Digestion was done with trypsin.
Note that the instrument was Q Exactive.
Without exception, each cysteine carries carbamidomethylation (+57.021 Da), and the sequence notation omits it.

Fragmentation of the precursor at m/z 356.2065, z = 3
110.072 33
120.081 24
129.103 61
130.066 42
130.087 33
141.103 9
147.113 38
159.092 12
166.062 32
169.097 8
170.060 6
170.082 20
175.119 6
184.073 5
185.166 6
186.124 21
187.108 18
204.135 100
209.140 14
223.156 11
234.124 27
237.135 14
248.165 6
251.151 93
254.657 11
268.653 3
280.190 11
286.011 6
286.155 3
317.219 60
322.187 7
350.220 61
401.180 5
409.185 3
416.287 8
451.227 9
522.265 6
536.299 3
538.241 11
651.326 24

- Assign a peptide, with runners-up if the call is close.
  IHVWDVLGK
Chance of being right: 0.99

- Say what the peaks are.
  {"y2+": 204.135, "b2+": 251.151, "y1-H2O+": 129.103, "b3+": 350.220, "y3+": 317.219, "y1+": 147.113, "imm. H": 110.072, "y1-NH3+": 130.087, "b5+": 651.326, "y2-H2O+": 186.124, "y2-NH3+": 187.108, "internal-HV": 237.135, "internal-HV-CO": 209.140, "imm. W": 159.092, "internal-HVWD": 538.241, "a2+": 223.156, "y4+": 416.287, "internal-VWD": 401.180, "b4+": 536.299, "b4++": 268.653, "internal-VW": 286.155}

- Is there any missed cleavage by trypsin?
  Missed cleavages: none.